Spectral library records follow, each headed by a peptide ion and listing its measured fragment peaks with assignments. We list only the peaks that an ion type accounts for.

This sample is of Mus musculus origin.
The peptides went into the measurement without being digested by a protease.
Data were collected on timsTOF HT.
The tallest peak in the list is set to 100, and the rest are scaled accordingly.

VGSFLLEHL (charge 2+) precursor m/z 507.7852
m/z 244.131 intensité 7 (b3)
m/z 249.097 intensité 9 (int. EH-H2O)
m/z 267.109 intensité 6 (int. EH)
m/z 269.161 intensité 69 (y2)
m/z 292.129 intensité 13 (int. GSF)
m/z 356.220 intensité 9 (int. LLE)
m/z 373.187 intensité 7 (b4-H2O)
m/z 377.215 intensité 6 (y6-H2O 2+)
m/z 380.192 intensité 47 (y3-H2O)
m/z 391.196 intensité 5 (b4)
m/z 398.206 intensité 78 (y3)
m/z 405.213 intensité 11 (int. GSFL)
m/z 420.730 intensité 8 (y7-H2O 2+)
m/z 433.238 intensité 5 (b8-H2O 2+)
m/z 449.243 intensité 34 (y8-H2O 2+)
m/z 461.277 intensité 17 (int. SFLL)
m/z 493.277 intensité 40 (y4-H2O)
m/z 498.773 intensité 13 (p-H2O 2+)
m/z 511.288 intensité 85 (y4)
m/z 624.376 intensité 100 (y5)
m/z 728.389 intensité 5 (b7-H2O)
m/z 771.441 intensité 18 (y6)
m/z 858.470 intensité 26 (y7)
m/z 883.473 intensité 5 (b8)
m/z 897.486 intensité 25 (y8-H2O)
m/z 915.490 intensité 78 (y8)
ID confidence: near certain